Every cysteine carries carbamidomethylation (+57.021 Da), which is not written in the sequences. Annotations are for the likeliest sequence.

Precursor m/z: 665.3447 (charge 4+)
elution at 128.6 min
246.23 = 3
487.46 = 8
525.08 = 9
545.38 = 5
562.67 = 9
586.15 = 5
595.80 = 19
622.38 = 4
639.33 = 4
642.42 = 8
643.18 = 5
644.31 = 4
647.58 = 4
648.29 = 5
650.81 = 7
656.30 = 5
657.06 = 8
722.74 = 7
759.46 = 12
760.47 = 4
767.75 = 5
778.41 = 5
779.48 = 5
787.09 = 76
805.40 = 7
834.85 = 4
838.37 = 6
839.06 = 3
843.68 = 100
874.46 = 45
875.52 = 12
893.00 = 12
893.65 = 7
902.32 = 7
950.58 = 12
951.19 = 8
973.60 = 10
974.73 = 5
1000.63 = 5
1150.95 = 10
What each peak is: 246.23 -> y2 +VK | 545.38 -> y5 +EGI | 759.46 -> y7 +VD | 874.46 -> y8 +D | 973.60 -> y9 +V | 487.46 -> y9++ | 722.74 -> b12++ | 787.09 -> b13++ +E | 525.08 -> b13+++ | 843.68 -> b14++ +L | 562.67 -> b14+++ | 893.00 -> b15++ +V | 595.80 -> b15+++ | 950.58 -> b16++ +D | 1150.95 -> b20++ | 760.47 -> y7 iso1 | 875.52 -> y8 iso1 | 974.73 -> y9 iso1
Hits:
#1 (carb)-LRPFLLRDGGDCELVDVDEGIVK | about even

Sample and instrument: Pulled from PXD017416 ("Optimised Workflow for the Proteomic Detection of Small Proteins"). The specimen is from Bacillus subtilis subsp. subtilis str. 168. Conditions of this sample: strain: 168 trp+; material: cells; extract: Lys-C digest; method: LTQ Orbitrap Elite, CID. Fragmentation: CID. Fragment tolerance: 0.5 m/z.